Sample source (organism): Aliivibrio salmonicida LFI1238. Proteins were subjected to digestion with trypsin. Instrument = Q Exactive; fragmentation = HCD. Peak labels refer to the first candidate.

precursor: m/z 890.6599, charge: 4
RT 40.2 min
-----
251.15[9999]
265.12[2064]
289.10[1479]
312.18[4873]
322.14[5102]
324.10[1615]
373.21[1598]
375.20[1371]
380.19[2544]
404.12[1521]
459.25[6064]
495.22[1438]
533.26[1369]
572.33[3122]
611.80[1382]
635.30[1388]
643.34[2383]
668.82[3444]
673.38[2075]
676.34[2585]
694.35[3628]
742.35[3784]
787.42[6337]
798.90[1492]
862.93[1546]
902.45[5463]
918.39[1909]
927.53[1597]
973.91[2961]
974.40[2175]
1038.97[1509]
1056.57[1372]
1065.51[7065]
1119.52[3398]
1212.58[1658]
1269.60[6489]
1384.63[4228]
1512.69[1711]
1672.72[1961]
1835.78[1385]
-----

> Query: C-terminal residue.
Arginine, R.

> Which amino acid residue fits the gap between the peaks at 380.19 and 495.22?
Between the peaks lies a gap of 115.03, matching aspartate (D), for which the residue mass is 115.03.

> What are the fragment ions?
312.18 = y2 +HR; 459.25 = y3 +F; 572.33 = y4 +L; 673.38 = y5 +T; 787.42 = y6 +N; 902.45 = y7 +D; 1065.51 = y8 +Y; 533.26 = y8^2; 1212.58 = y9 +F; 1269.60 = y10 +G; 635.30 = y10^2; 1384.63 = y11 +D; 1512.69 = y12 +Q; 1672.72 = y13 +C[Carbamidomethyl]; 1835.78 = y14 +Y; 918.39 = y14^2; 1038.97 = y16^2 +LQ; 251.15 = b2 +LH; 380.19 = b3 +E; 495.22 = b4 +D; 694.35 = b6 +KA; 611.80 = b11^2; 668.82 = b12^2 +N; 742.35 = b13^2 +F; 798.90 = b14^2 +L; 862.93 = b15^2 +Q; 973.91 = y15-NH3^2; 676.34 = b6-H2O; 289.10 = internal C[Carbamidomethyl]Q; 324.10 = internal YC[Carbamidomethyl]; 375.20 = internal NFL; 404.12 = internal C[Carbamidomethyl]QD

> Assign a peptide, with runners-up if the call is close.
LHEDKAPVTC[Carbamidomethyl]ANFLQYC[Carbamidomethyl]QDGFYDNTLFHR (0.99)

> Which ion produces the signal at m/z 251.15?
m/z 251.15 is b2: the first 2 residues (LH), charge 1+.

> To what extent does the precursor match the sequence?
By calculation the m/z is 890.6594, which means an error of +0.6 ppm.

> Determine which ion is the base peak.
That peak, m/z 251.15, is b2: the first 2 residues (LH), charge 1+.